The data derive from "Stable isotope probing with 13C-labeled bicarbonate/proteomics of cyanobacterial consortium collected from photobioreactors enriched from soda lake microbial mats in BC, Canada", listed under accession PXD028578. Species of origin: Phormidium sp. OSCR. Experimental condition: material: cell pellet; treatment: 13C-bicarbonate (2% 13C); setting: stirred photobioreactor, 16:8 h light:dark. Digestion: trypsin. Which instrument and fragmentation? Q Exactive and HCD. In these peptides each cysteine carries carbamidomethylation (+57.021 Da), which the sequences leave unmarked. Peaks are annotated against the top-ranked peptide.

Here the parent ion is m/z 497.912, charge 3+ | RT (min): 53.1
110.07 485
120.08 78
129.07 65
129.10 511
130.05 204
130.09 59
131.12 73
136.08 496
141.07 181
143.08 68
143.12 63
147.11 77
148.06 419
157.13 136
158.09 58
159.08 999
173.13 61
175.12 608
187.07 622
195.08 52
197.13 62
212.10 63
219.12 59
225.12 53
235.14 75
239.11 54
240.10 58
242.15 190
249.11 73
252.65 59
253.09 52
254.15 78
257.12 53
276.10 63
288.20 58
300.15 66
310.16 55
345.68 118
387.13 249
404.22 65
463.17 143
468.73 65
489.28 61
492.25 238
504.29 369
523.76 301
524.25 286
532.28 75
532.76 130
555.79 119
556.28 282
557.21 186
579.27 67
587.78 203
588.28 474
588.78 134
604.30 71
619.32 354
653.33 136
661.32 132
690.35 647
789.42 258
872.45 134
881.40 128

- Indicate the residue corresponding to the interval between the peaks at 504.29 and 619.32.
  Difference 115.03, in line with aspartate (D) (residue mass 115.03).

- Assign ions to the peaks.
  159.08 [a2] | 690.35 [y6] | 187.07 [b2] | 175.12 [y1] | 588.28 [y10-NH3^2] | 504.29 [y4] | 619.32 [y5] | 523.76 [y9-H2O^2] | 524.25 [y9-NH3^2] | 556.28 [b5] | 789.42 [y7] | 587.78 [y10-H2O^2] | 242.15 [internal LQ] | 653.33 [y11^2] | 532.76 [y9^2] | 345.68 [y6^2] | 300.15 [b3] | 468.73 [y8^2] | 276.10 [internal QM[Oxidation]] | 252.65 [y4^2] | 158.09 [y1-NH3] | 310.16 [y5^2] | 257.12 [internal QQ]

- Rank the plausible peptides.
  DALQQM[Oxidation]VADSNKR
Confidence: 0.99